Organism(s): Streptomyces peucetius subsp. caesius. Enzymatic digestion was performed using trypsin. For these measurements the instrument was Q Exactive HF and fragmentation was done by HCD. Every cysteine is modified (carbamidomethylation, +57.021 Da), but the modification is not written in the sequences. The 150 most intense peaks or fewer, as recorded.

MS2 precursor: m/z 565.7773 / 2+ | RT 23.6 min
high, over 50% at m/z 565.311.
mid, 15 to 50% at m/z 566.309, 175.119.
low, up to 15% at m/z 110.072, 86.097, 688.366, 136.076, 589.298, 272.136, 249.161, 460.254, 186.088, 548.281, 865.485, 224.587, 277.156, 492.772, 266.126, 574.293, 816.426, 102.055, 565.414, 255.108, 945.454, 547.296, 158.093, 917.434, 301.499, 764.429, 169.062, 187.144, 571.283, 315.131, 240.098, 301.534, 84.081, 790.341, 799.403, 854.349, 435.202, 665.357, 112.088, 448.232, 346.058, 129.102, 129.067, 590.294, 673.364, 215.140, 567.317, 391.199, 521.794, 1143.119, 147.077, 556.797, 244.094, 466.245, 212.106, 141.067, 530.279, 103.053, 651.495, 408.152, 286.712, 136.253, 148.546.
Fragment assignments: y1 at 175.119; y4 at 460.254; y5 at 589.298; y6 at 688.366; y7 at 816.426; b2 at 186.088; b3 at 315.131; y2-H2O at 272.136; y5-H2O at 571.283; y7-NH3 at 799.403; b2-NH3 at 169.062; a2 at 158.093; imm L/I at 86.097; imm E at 102.055; imm R-NH3 at 112.088
Putative IDs:
1) ANEQVEGLDR [99%]
Error: +3.3 ppm
Bonds covered: 6 of 9
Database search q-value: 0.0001
Organism: Streptomyces peucetius